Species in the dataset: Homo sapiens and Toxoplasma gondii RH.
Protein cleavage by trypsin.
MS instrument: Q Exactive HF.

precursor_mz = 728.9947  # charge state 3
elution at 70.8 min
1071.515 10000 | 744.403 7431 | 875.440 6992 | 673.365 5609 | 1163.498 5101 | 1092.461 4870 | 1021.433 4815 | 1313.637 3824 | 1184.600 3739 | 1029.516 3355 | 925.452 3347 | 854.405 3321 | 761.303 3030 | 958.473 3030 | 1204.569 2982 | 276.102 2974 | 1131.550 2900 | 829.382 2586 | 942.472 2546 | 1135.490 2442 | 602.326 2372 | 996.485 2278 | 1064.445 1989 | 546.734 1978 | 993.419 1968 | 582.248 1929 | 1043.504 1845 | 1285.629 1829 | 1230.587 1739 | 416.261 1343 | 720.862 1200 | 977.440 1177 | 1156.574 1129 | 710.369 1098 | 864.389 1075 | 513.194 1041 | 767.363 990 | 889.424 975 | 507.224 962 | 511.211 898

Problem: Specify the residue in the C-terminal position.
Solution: Arginine, i.e. R.

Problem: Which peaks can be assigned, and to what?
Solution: y4 416.261, y6 +AD 602.326, y7 +A 673.365, y8 +A 744.403, y9 +M 875.440, y17^2+ 864.389, b7 761.303, b9^2+ +PY 511.211, b10 +A 1092.461, b10^2+ 546.734, b11 +A 1163.498, b11^2+ 582.248, y10-64 958.473, y11-64 1029.516

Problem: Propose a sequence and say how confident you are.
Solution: ADRDESSPYAAM(ox)MAAADVAAR, probability 95%

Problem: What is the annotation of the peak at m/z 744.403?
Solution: m/z 744.403 = y8; the last 8 residues (AAADVAAR), charge 1+.

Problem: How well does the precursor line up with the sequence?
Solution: The theoretical value, m/z 728.9931, yields a relative error of +2.2 ppm.

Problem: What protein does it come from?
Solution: 40s ribosomal protein S14, putative (BN1205_049265, A0A125YXW4, Toxoplasma gondii), residues 69 to 89.

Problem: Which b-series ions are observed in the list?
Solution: b7, b9, b10 and b11.